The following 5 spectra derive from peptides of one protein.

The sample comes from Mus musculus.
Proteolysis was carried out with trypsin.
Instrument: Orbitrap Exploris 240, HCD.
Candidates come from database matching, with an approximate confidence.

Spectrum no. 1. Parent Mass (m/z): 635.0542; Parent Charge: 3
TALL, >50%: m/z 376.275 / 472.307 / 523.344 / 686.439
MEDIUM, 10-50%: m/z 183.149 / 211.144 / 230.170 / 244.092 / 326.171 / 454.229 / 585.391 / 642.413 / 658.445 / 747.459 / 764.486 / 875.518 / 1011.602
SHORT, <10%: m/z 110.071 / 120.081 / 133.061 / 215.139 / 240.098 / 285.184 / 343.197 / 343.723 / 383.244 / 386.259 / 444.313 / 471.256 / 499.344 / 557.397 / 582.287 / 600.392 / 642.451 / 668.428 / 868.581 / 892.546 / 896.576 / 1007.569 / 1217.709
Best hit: NK(tmt)LTPLDQQLFK(tmt)
Conf.: near certain, 99%
Assignments:
imm F 120.081
int PL-CO 183.149
int PL 211.144
int LT 215.139
tag ion 230.170
int DQ 244.092
int PLD 326.171
b(4)++ 343.723
y(1) 376.275
b(5)-H2O++ 383.244
a(2) 444.313
int PLDQ 454.229
b(2) 472.307
y(2) 523.344
a(3) 557.397
int PLDQQ 582.287
b(3) 585.391
a(4) 658.445
b(4)-H2O 668.428
b(4) 686.439
y(4)-NH3 747.459
y(4) 764.486
a(6) 868.581
y(5)-NH3 875.518
y(5) 892.546
b(6) 896.576
y(6) 1007.569
b(7) 1011.602
y(8) 1217.709

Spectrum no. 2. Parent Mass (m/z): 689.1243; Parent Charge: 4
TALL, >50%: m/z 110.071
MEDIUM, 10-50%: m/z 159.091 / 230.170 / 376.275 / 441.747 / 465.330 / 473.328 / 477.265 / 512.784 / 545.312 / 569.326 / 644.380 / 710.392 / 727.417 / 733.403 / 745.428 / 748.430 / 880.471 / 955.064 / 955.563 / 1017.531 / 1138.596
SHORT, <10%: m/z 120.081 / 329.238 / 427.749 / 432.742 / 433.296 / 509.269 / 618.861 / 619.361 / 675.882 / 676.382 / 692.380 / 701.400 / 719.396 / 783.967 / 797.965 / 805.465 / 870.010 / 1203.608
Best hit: (tmt)-SLDVTHAALVNSLWHFGGNEK(tmt)
Conf.: near certain, 99%
Assignments:
imm H 110.071
imm F 120.081
imm W 159.091
tag ion 230.170
y(1) 376.275
b(6)-H2O++ 432.742
b(6)++ 441.747
b(7)++ 477.265
y(7)++ 509.269
b(8)++ 512.784
b(3) 545.312
b(9)++ 569.326
b(10)++ 618.861
y(3) 619.361
b(4) 644.380
b(11)++ 675.882
y(4) 676.382
b(12)-H2O++ 710.392
b(12)++ 719.396
b(5)-H2O 727.417
y(5) 733.403
b(5) 745.428
y(6) 880.471
y(7) 1017.531
y(8) 1203.608

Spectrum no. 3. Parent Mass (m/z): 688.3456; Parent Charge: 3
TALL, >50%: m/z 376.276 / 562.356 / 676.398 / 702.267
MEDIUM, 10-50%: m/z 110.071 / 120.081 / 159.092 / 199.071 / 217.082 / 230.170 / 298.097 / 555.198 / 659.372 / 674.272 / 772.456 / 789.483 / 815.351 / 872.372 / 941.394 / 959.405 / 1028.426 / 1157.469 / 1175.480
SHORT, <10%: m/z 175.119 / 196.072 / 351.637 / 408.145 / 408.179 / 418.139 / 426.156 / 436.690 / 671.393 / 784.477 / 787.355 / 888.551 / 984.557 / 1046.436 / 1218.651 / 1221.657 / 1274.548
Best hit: HC(cam)QEFLGSSEVINWK(tmt)
Conf.: near certain, 99%
Assignments:
imm H 110.071
imm F 120.081
imm W 159.092
int SE-H2O 199.071
int SE 217.082
tag ion 230.170
b(2) 298.097
b(5)++ 351.637
y(1) 376.276
b(3)-H2O 408.145
b(6)++ 408.179
int C(cam)QE 418.139
b(3) 426.156
b(7)++ 436.690
b(4) 555.198
y(2) 562.356
y(3)-NH3 659.372
a(5) 674.272
y(3) 676.398
b(5) 702.267
y(4)-NH3 772.456
a(6) 787.355
y(4) 789.483
b(6) 815.351
b(7) 872.372
y(5) 888.551
b(8)-H2O 941.394
b(8) 959.405
b(9)-H2O 1028.426
b(9) 1046.436
b(10)-H2O 1157.469
b(10) 1175.480
b(11) 1274.548

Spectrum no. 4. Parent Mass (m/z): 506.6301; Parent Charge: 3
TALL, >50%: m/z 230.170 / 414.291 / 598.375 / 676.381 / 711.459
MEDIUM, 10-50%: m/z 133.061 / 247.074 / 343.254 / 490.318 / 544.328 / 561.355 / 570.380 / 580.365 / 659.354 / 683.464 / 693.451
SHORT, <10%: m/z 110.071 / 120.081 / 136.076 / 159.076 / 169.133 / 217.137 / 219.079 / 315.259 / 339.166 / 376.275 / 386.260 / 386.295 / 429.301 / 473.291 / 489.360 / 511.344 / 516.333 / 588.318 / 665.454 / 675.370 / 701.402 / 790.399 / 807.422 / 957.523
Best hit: (tmt)-LAPSLMDAK(tmt)N
Conf.: near certain, 99%
Assignments:
y(1) 133.061
int MD-CO 219.079
tag ion 230.170
int MD 247.074
a(1) 315.259
b(1) 343.254
a(2) 386.295
b(2) 414.291
int AK(tmt) 429.301
y(2)-NH3 473.291
y(2) 490.318
b(3) 511.344
y(3)-NH3 544.328
y(3) 561.355
a(4) 570.380
b(4)-H2O 580.365
y(9)++ 588.318
b(4) 598.375
y(4)-NH3 659.354
int MDAK(tmt) 675.370
y(4) 676.381
a(5) 683.464
b(5)-H2O 693.451
b(5) 711.459
y(5)-NH3 790.399
y(5) 807.422
b(7) 957.523

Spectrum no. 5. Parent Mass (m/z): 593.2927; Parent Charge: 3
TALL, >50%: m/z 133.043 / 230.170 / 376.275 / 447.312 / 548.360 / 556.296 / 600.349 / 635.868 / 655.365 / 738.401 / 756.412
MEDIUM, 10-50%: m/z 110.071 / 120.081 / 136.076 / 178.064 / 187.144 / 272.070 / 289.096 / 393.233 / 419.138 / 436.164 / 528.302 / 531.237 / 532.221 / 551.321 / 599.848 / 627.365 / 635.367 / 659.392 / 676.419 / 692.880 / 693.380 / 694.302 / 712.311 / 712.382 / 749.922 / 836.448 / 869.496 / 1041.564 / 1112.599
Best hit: QC(cam)FLYMVC(cam)QTAK(tmt)
Conf.: near certain, 99%
Assignments:
imm F 120.081
imm C(cam) 133.043
imm Y 136.076
tag ion 230.170
b(2)-NH3 272.070
b(2) 289.096
y(1) 376.275
b(3)-NH3 419.138
b(3) 436.164
y(2) 447.312
b(4)-H2O 531.237
b(4)-NH3 532.221
y(3) 548.360
y(4)-NH3 659.392
y(4) 676.419
b(5)-H2O 694.302
b(5) 712.311
y(5) 836.448

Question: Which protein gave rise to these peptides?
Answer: Glycine N-acyltransferase-like protein Keg1 (Keg1, Q9DCY0).

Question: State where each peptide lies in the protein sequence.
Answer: HCQEFLGSSEVINWK (84-98), QCFLYMVCQTAK (129-140), LAPSLMDAKN (142-151), NKLTPLDQQLFK (157-168), SLDVTHAALVNSLWHFGGNEK (171-191).

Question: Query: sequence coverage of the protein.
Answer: 24%, that is 70 of 295 residues.